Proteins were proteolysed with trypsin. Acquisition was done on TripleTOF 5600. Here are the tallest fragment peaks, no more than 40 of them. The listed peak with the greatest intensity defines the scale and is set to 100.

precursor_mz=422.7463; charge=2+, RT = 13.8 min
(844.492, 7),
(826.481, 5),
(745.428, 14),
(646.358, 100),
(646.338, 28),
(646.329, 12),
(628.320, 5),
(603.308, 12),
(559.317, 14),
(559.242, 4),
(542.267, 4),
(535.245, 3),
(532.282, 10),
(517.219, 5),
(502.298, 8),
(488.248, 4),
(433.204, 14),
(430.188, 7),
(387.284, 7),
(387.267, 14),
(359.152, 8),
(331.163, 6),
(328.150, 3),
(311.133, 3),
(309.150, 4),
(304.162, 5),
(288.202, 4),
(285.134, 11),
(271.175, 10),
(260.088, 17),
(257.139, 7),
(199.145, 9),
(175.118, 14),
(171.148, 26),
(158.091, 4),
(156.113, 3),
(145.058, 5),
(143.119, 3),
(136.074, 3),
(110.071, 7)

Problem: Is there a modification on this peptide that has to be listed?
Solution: None.

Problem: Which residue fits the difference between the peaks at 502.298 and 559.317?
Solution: Peak-to-peak difference 57.019; matches glycine (G), residue mass 57.021.

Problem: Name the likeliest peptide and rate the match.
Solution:
  VVSGDVIR (very strong)

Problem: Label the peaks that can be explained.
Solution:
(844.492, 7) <precursor>,
(826.481, 5) <?>,
(745.428, 14) <y7>,
(646.358, 100) <y6>,
(646.338, 28) <?>,
(646.329, 12) <?>,
(628.320, 5) <?>,
(603.308, 12) <?>,
(559.317, 14) <y5>,
(559.242, 4) <?>,
(542.267, 4) <?>,
(535.245, 3) <?>,
(532.282, 10) <?>,
(517.219, 5) <?>,
(502.298, 8) <y4>,
(488.248, 4) <?>,
(433.204, 14) <?>,
(430.188, 7) <?>,
(387.284, 7) <?>,
(387.267, 14) <y3>,
(359.152, 8) <?>,
(331.163, 6) <?>,
(328.150, 3) <?>,
(311.133, 3) <?>,
(309.150, 4) <?>,
(304.162, 5) <?>,
(288.202, 4) <y2>,
(285.134, 11) <?>,
(271.175, 10) <y2-NH3>,
(260.088, 17) <int SGD>,
(257.139, 7) <?>,
(199.145, 9) <b2>,
(175.118, 14) <y1>,
(171.148, 26) <a2>,
(158.091, 4) <y1-NH3>,
(156.113, 3) <?>,
(145.058, 5) <?>,
(143.119, 3) <?>,
(136.074, 3) <?>,
(110.071, 7) <?>

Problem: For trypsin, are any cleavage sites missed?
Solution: Zero.

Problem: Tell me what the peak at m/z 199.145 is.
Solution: The peak at m/z 199.145 belongs to b2, i.e. the first 2 residues (VV), charge 1+.

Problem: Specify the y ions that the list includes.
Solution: y1, y2, y3, y4, y5, y6 and y7.